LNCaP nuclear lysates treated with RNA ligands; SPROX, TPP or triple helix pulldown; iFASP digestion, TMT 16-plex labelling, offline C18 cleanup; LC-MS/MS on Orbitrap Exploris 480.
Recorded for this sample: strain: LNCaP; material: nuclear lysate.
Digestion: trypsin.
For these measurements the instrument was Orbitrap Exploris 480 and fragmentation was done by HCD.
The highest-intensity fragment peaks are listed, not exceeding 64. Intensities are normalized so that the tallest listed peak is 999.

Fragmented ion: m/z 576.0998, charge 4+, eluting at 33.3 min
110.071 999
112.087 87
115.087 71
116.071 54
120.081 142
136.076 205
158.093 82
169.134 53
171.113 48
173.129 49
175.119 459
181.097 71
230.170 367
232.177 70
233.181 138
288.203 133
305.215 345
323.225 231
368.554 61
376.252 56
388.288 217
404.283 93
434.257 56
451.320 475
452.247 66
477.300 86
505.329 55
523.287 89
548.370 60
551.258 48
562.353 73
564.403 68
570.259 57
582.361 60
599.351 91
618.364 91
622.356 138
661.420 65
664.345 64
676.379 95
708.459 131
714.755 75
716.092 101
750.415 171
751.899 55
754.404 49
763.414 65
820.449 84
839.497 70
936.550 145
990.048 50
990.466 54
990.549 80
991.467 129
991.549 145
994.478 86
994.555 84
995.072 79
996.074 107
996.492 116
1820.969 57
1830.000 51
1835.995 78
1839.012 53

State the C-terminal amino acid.
Lysine, i.e. K.

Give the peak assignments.
y1 at 451.320, y2 at 564.403, y4 at 708.459, y5 at 839.497, y6 at 936.550, b1 at 434.257, b4 at 820.449, b5-NH3^2 at 618.364, immonium R-NH3 at 112.087, cleaved tag at 305.215

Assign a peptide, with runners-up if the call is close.
(+304.21)-ERTEK(+304.21)LPMGSIK(+304.21) [confident, 99%]

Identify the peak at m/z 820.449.
Peak m/z 820.449 -> b4: the first 4 residues (ERTE), charge 1+.